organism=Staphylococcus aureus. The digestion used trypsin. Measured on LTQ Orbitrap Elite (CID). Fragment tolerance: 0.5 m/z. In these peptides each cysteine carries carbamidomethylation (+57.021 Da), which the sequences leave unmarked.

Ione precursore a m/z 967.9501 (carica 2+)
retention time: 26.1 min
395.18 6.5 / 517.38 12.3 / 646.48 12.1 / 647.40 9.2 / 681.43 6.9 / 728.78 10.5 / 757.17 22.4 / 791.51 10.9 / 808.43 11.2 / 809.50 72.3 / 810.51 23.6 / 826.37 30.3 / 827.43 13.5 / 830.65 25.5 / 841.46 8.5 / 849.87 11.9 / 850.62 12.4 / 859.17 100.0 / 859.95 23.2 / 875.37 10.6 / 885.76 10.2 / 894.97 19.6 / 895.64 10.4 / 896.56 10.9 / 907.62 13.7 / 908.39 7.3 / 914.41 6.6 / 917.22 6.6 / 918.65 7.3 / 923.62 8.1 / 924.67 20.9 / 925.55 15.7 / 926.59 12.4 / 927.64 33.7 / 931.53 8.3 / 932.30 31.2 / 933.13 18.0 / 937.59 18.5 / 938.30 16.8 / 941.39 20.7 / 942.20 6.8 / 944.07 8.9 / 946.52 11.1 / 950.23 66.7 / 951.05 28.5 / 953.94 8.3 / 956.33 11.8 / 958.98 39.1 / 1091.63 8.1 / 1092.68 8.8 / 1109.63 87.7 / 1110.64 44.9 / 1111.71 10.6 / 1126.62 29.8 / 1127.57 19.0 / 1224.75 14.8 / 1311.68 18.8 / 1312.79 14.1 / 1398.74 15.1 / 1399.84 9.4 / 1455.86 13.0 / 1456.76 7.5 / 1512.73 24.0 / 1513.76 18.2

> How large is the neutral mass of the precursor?
With 1.00728 as the proton mass, (m/z − 1.00728) × 2 = 1933.886 Da.

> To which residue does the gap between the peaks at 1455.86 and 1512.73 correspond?
The peaks are 56.87 apart, matching glycine (G) with residue mass 57.02.

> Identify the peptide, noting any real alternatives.
FAGFGGSSDGQDYETIRK - 0.99

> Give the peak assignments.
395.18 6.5 a4 / 517.38 12.3 y4 / 646.48 12.1 y5 / 647.40 9.2 ? / 681.43 6.9 ? / 728.78 10.5 ? / 757.17 22.4 y14++ / 791.51 10.9 y6-H2O / 808.43 11.2 b9-H2O / 809.50 72.3 y6 / 810.51 23.6 y6 iso1 / 826.37 30.3 b9 / 827.43 13.5 b9 iso1 / 830.65 25.5 y15++ / 841.46 8.5 ? / 849.87 11.9 ? / 850.62 12.4 ? / 859.17 100.0 y16++ / 859.95 23.2 ? / 875.37 10.6 ? / 885.76 10.2 ? / 894.97 19.6 ? / 895.64 10.4 ? / 896.56 10.9 ? / 907.62 13.7 ? / 908.39 7.3 ? / 914.41 6.6 ? / 917.22 6.6 ? / 918.65 7.3 ? / 923.62 8.1 ? / 924.67 20.9 y7 / 925.55 15.7 y7 iso1 / 926.59 12.4 ? / 927.64 33.7 ? / 931.53 8.3 ? / 932.30 31.2 ? / 933.13 18.0 ? / 937.59 18.5 ? / 938.30 16.8 ? / 941.39 20.7 ? / 942.20 6.8 ? / 944.07 8.9 ? / 946.52 11.1 ? / 950.23 66.7 ? / 951.05 28.5 ? / 953.94 8.3 ? / 956.33 11.8 ? / 958.98 39.1 parent-H2O++ / 1091.63 8.1 y9-H2O / 1092.68 8.8 ? / 1109.63 87.7 y9 / 1110.64 44.9 y9 iso1 / 1111.71 10.6 ? / 1126.62 29.8 b12 / 1127.57 19.0 b12 iso1 / 1224.75 14.8 y10 / 1311.68 18.8 y11 / 1312.79 14.1 y11 iso1 / 1398.74 15.1 y12 / 1399.84 9.4 y12 iso1 / 1455.86 13.0 y13 / 1456.76 7.5 y13 iso1 / 1512.73 24.0 y14 / 1513.76 18.2 y14 iso1